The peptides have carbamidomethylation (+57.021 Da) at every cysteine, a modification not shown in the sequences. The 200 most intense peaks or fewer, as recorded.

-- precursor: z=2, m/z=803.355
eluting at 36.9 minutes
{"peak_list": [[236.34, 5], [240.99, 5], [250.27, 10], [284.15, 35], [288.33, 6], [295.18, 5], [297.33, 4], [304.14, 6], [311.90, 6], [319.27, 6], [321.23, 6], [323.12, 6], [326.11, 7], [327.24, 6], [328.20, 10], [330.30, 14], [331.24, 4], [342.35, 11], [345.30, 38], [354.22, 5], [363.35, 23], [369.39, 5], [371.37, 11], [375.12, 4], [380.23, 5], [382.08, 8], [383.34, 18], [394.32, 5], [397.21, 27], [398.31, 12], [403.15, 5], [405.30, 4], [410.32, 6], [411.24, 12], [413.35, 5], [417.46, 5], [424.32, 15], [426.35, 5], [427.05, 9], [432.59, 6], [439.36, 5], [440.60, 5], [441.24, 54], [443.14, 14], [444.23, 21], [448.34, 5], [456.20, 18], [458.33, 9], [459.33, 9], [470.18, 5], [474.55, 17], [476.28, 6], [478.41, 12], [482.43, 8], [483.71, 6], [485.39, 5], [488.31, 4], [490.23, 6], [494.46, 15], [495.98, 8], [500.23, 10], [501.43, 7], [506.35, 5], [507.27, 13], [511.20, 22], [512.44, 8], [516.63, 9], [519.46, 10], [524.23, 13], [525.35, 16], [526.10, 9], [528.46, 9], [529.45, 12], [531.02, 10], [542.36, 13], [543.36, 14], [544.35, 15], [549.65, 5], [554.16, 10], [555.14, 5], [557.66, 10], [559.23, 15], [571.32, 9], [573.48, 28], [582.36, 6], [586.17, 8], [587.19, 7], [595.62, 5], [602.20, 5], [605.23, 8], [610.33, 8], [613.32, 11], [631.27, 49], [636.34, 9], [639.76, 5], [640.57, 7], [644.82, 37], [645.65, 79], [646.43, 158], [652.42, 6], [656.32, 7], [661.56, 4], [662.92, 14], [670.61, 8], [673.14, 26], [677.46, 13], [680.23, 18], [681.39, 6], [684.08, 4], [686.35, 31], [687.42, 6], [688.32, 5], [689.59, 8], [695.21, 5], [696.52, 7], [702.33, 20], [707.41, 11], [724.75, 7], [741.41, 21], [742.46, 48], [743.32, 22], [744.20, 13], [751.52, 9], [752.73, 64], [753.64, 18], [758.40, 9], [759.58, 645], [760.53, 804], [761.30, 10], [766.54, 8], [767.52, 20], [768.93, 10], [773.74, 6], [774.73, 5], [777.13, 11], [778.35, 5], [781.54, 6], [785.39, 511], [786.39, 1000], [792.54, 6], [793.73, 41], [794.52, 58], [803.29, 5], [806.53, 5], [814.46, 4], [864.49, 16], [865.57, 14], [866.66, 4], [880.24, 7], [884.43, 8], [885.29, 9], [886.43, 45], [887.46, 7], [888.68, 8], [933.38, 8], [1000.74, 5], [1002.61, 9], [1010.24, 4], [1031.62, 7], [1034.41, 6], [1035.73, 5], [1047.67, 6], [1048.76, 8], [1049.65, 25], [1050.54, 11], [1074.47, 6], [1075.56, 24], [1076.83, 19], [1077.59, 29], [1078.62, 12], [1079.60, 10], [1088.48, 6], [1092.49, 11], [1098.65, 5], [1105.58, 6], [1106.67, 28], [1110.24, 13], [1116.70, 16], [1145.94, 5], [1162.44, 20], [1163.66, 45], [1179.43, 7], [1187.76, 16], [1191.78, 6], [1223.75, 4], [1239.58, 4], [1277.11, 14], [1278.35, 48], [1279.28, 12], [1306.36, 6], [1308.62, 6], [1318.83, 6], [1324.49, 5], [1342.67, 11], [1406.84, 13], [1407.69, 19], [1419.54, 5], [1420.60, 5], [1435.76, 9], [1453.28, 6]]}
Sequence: TPEDGGYTCEITEK(+6)
ID confidence: secure
Molecular formula: C60[13C]6H102N16O28S | Calculated mass: 1604.6971 Da | Matched intensity: 14% | Cleavages seen: 5 of 13 | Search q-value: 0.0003 | Protein match: Microtubule-associated protein 1B (Map1b, P14873) | Precursor neutral mass: 1604.695 Da | Order not shown by the fragments: T1-D4, C9-K14
Ions assigned: y6 785.39, precursor-H2O++ 794.52, y7 886.43, y10 1163.66, y10-H2O++ 573.48, y9 1106.67, y8 1049.65, b7-H2O 702.33, y8 isotope 1050.54, y7 isotope 887.46

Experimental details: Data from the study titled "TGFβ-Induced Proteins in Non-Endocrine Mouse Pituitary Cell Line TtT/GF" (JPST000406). The sample comes from Mus musculus. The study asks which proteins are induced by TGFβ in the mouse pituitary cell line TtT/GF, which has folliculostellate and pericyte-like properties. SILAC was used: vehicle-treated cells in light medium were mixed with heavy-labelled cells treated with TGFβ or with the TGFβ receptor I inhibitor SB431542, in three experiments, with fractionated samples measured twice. Conditions of this sample: strain: TtT/GF; material: cultured cells; silac mix: vehicle (light) and TGFβ (heavy); fraction: fraction 1. Enzyme used for proteolysis: trypsin. Measured on LTQ Orbitrap. Fragment tolerance: 0.5 m/z.